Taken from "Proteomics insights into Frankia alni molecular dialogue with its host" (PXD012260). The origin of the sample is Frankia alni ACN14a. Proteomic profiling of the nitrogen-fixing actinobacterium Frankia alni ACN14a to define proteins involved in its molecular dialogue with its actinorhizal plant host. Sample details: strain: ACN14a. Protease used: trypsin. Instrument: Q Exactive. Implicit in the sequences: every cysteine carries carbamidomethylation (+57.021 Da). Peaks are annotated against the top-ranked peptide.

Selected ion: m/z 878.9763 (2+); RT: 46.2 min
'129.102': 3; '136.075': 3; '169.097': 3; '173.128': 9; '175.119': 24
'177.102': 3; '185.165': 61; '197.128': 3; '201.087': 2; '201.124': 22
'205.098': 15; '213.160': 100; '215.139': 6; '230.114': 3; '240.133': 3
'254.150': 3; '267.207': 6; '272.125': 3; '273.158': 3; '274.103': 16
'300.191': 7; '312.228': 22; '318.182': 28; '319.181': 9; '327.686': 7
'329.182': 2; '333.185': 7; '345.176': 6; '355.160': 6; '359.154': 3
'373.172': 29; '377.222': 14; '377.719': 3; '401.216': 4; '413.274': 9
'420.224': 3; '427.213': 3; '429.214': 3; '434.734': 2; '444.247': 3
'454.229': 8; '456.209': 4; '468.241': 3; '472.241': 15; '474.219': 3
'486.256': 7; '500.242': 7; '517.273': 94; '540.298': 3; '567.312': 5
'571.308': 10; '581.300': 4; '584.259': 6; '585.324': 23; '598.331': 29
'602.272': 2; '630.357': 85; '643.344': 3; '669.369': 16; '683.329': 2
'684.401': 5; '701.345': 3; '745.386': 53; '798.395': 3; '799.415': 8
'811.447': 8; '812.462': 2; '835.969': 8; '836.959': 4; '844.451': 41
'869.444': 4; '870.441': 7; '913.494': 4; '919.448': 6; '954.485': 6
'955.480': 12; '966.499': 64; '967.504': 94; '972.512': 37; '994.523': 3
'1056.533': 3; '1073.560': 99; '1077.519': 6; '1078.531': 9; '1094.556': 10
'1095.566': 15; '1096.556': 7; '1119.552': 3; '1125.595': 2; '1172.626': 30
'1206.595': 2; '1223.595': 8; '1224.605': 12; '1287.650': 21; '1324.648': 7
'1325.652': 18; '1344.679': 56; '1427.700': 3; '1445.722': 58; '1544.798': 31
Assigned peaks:
y1	175.119
y3	333.185
y4	420.224
y5	517.273
y6	630.357
y7	745.386
y8	844.451
y9	972.512
y10	1073.560
y11	1172.626
y12	1287.650
y13	1344.679
y14	1445.722
y15	1544.798
b2	213.160
b3	312.228
b4	413.274
b6	585.324
b7	684.401
b9	913.494
y5-17	500.242
y9-17	955.480
y10-17	1056.533
y14-18	1427.700
b6-18	567.312
a2	185.165
int VT-28	173.128
int VT	201.124
int TQ	230.114
int GDV	272.125
int TGD	274.103
int VVT	300.191
int VTQ	329.182
int VTGD	373.172
Interpretation: IVVTGDVTQVDLPSGTR
Certainty: 0.99
Molecular formula: C75H129N21O27; Monoisotopic mass: 1755.9367 Da; Error: +0.8 ppm; Backbone bonds with an ion: 14 of 16; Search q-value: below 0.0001; Protein match: PhoH-like protein (FRAAL2009, Q0RP75); Position in protein: 268-284; Species: Frankia alni